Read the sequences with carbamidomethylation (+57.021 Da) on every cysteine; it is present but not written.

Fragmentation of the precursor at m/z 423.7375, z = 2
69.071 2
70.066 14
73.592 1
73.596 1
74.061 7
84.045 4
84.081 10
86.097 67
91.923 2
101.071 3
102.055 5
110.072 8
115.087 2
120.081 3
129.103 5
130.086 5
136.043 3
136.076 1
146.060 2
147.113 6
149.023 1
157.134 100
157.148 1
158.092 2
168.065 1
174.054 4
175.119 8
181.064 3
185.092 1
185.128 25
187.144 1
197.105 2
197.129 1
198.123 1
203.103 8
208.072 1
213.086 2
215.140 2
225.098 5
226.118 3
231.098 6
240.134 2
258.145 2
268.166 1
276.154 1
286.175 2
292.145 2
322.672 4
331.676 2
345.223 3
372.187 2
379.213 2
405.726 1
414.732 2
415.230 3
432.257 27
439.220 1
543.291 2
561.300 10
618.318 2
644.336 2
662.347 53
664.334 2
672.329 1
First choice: ALTEEKR 0.75
Measured neutral mass: 845.460 Da
Peak assignments: {"Imm-T": 74.061, "Imm-E-H2O": 84.045, "Imm-K-NH3": 84.081, "Imm-L/I": 86.097, "Imm-E": 102.055, "a2+": 157.134, "y1-NH3+": 158.092, "y1+": 175.119, "b2+": 185.128, "internal-LT-CO": 187.144, "internal-LT-H2O": 197.129, "internal-TE-CO": 203.103, "internal-TE-H2O": 213.086, "internal-LT": 215.140, "internal-TE": 231.098, "internal-EK-H2O": 240.134, "internal-EK": 258.145, "b3-H2O+": 268.166, "b3+": 286.175, "y5-H2O++": 322.672, "y5++": 331.676, "y6-H2O++": 379.213, "precursor-H2O++": 414.732, "y3+": 432.257, "y4-H2O+": 543.291, "y4+": 561.300, "y5-H2O+": 644.336, "y5+": 662.347}

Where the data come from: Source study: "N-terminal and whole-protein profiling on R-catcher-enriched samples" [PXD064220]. The sample comes from Homo sapiens. The study purifies N-terminally arginylated proteins and their interacting partners from human cell lines (HMEC and T-47D) using the R-catcher affinity reagent. The enriched proteins are profiled by N-terminomics and whole-protein proteomics. These runs are the whole-protein (global) analysis, split into high-pH reversed-phase fractions across four samples. Sample details: material: cell line lysate, R-catcher-enriched proteins; treatment: R-catcher pull-down (N-terminal arginylation binder); extract: whole-protein tryptic digest, high-pH RPLC fractionated; fraction: high-pH fraction 04. Proteolytic enzyme: trypsin. For these measurements the instrument was Q Exactive and fragmentation was done by HCD.